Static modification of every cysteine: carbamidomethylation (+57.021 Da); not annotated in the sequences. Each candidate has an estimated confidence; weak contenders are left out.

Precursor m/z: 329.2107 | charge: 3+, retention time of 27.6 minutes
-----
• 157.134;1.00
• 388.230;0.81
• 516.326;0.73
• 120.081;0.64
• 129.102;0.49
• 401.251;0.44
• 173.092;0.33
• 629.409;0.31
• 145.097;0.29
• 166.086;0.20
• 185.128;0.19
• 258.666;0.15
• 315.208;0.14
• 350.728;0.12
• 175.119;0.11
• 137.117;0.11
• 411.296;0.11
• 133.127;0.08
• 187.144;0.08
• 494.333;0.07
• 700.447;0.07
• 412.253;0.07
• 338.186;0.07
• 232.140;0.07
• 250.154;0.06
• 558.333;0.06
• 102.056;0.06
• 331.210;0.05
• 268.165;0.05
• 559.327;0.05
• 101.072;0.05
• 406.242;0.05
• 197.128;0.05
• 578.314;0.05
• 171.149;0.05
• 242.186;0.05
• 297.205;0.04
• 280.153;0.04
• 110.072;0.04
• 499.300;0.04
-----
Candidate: AITAIKGVGR (secure, 99%)
Modified residues: none
Monoisotopic mass: 984.6080 Da
Error: +2.3 ppm
Organism: Homo sapiens
Residues the ladder does not order: A1-I2
Annotation: int. TA-CO 145.097, a2 157.134, int. TA 173.092, y1 175.119, b2 185.128, y2 232.140, int. IK 242.186, y5-NH3++ 250.154, y5++ 258.666, b3-H2O 268.165, y6++ 315.208, y3 331.210, y7++ 350.728, y4 388.230, y8++ 401.251, y5-NH3 499.300, y5 516.326, y6 629.409, y7 700.447

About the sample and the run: The sample was prepared from Homo sapiens. Recorded for this sample: extract: whole proteome; method: triplex SILAC (light/medium/heavy), basic reversed-phase fractionation, Q Exactive; silac mix: light DMSO, medium lenalidomide 1 uM, heavy lenalidomide 10 uM; fraction: 06. The peptide ions were fragmented by HCD.